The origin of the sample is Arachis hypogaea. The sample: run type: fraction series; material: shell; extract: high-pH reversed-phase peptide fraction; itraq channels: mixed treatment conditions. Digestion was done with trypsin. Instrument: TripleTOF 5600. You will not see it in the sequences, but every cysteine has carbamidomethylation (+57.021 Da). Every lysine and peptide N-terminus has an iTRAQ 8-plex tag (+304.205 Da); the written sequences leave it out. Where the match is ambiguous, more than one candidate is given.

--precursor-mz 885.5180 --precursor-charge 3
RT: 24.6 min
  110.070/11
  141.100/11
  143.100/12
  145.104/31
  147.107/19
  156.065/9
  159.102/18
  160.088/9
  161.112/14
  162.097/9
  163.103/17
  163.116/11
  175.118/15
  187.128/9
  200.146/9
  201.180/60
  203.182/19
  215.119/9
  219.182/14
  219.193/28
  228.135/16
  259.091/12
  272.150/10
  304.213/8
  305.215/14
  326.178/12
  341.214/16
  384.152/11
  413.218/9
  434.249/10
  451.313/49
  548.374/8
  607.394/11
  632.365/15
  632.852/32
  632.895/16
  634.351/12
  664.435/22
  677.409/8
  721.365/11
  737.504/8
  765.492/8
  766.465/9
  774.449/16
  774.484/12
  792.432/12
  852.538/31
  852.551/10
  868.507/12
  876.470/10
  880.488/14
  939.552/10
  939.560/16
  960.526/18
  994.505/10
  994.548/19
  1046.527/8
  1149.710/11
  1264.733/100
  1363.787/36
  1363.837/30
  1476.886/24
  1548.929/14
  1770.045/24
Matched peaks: y1 +K (451.313), y3++ +GV (304.213), y4 +G (664.435), y5 +T (765.492), y6 +D (880.488), y7 +N (994.548), b1 +K (737.504), b2 +D (852.538), b3 +S (939.560), b5 +PL (1149.710), b6 +D (1264.733), b7 +V (1363.787), b8 +I (1476.886)
Putative peptide: KDSPLDVIAINDTGGVK (firm)
Formula: C96[13C]21H200N29[15N]3O36 | Theoretical neutral mass: 2653.5419 Da | Precursor mass error: -3.6 ppm | Intensity explained: 31% | Bond coverage: 13 of 16 | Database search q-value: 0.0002 | Measured neutral mass: 2653.532 Da | Residues whose order the peaks leave open: P4-L5, A9-I10, G15-V16